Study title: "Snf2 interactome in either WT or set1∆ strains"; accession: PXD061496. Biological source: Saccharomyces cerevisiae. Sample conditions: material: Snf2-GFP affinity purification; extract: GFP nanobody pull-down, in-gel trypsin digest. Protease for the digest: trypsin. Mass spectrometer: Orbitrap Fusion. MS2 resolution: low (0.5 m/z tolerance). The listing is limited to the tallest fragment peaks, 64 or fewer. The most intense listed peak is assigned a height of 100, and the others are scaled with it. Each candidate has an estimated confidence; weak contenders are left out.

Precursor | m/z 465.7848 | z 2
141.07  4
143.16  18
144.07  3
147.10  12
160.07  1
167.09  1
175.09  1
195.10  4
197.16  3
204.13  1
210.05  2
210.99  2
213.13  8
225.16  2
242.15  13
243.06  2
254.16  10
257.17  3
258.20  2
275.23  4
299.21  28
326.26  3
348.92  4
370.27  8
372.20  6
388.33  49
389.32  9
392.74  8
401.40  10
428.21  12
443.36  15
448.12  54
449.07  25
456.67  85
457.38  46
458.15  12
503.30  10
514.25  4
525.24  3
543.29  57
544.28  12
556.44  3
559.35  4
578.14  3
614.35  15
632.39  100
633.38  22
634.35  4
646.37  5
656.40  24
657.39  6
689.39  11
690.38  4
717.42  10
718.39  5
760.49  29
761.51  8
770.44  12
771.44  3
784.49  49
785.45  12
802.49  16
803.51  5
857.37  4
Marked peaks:
m/z 147.10: y1
m/z 275.23: y2
m/z 388.33: y3
m/z 503.30: y4
m/z 632.39: y5
m/z 760.49: y6
m/z 299.21: b2
m/z 428.21: b3
m/z 543.29: b4
m/z 656.40: b5
m/z 784.49: b6
m/z 392.74: b6++
m/z 257.17: y2-H2O
m/z 370.27: y3-H2O
m/z 614.35: y5-H2O
m/z 525.24: b4-H2O
m/z 143.16: a1
m/z 456.67: prec-H2O++
m/z 389.32: y3 iso1
m/z 544.28: b4 iso1
m/z 633.38: y5 iso1
m/z 657.39: b5 iso1
m/z 761.51: y6 iso1
m/z 785.45: b6 iso1
Peptide: [+57.0215]-IKEDIKK - very likely
Chemical formula: C41H75N11O13 | Calculated mass: 929.5546 Da | Precursor error: +0.5 ppm | Intensity explained: 64% | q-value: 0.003 | Stretches of unproven order: none